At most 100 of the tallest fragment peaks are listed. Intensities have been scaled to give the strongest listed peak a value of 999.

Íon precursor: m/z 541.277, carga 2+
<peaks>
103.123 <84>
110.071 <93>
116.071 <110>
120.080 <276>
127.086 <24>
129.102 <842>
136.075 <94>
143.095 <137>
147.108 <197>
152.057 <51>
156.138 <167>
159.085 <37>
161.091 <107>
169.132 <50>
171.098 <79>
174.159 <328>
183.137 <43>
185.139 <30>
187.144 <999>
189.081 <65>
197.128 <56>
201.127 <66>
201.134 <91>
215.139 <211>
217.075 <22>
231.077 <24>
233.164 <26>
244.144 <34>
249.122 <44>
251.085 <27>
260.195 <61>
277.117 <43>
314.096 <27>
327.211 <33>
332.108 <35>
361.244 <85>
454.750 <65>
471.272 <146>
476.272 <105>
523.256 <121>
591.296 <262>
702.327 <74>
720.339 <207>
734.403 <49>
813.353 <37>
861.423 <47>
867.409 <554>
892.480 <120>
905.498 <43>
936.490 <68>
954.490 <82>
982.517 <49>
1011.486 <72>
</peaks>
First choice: TLFEN[Deamidated]DTIK
Probability correct: 0.99
Modified residues: deamidation on N5; Formula: C48H76N10O18; Matched intensity: 57%; Backbone bonds with an ion: 6 of 8; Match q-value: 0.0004; Observed mass: 1080.539 Da; Order not shown by the fragments: T1-L2, I8-K9
Matched peaks: 120.080 F immonium, 129.102 y1-H2O, 187.144 a2, 197.128 b2-H2O, 215.139 b2, 249.122 internal FE-CO, 260.195 y2, 277.117 internal FE, 314.096 internal N[Deamidated]DT-H2O, 332.108 internal N[Deamidated]DT, 361.244 y3, 476.272 y4, 591.296 y5, 702.327 y6-H2O, 720.339 y6, 867.409 y7

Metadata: Proteolysis: trypsin.